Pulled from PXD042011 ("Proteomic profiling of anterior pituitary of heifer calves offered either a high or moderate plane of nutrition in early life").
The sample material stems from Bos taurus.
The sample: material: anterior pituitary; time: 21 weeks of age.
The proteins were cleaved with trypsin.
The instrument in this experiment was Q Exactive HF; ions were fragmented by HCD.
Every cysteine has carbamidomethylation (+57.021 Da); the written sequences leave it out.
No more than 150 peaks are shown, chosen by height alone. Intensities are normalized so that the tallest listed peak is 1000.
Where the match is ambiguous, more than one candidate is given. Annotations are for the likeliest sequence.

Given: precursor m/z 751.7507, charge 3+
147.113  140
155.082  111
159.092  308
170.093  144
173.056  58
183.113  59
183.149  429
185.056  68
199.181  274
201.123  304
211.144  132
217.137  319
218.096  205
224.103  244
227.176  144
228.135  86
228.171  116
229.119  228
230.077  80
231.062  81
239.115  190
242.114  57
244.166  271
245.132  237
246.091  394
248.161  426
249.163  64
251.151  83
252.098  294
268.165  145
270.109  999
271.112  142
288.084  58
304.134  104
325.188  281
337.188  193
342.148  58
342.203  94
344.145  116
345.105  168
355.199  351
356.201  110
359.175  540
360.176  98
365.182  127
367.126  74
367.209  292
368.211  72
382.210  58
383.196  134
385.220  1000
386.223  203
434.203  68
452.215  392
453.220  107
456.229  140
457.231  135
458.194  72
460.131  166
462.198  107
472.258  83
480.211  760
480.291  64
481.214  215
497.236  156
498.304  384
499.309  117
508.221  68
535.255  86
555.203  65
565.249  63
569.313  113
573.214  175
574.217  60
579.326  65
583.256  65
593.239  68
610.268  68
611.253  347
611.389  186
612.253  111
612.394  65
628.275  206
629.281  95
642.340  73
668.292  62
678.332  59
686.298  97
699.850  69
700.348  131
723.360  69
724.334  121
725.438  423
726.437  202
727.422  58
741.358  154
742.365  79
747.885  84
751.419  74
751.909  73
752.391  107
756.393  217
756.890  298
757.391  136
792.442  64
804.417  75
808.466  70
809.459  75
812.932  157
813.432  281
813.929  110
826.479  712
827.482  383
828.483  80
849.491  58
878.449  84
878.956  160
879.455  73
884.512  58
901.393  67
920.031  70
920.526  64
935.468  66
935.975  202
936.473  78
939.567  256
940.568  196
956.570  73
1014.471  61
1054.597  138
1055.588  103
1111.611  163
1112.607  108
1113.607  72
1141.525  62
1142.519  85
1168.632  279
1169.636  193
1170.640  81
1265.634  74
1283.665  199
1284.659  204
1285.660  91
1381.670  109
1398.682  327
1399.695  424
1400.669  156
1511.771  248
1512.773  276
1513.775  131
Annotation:
- y1, 147.113
- imm. W, 159.092
- a2, 201.123
- b2, 229.119
- y2, 244.166
- y14^2, 792.442
- y16^2, 884.512
- y17^2, 920.031
- y17^2 13C, 920.526
Suggested sequence: VEWAALLEAADHLHLIQVPK - 60%; none of these - 40%
Probably co-isolated: DGPLNMILDDGGDLTNLIHTK [z=3] - b2 173.056, y2 248.161, b3 270.109, b4 383.196, y3 385.220, b5 497.236, y4 498.304, y5 611.389, b6 628.275, b7 741.358, y7 826.479, y8 939.567, y10 1111.611, b11 1141.525, y11 1168.632, y12 1283.665, y13 1398.682, y14 1511.771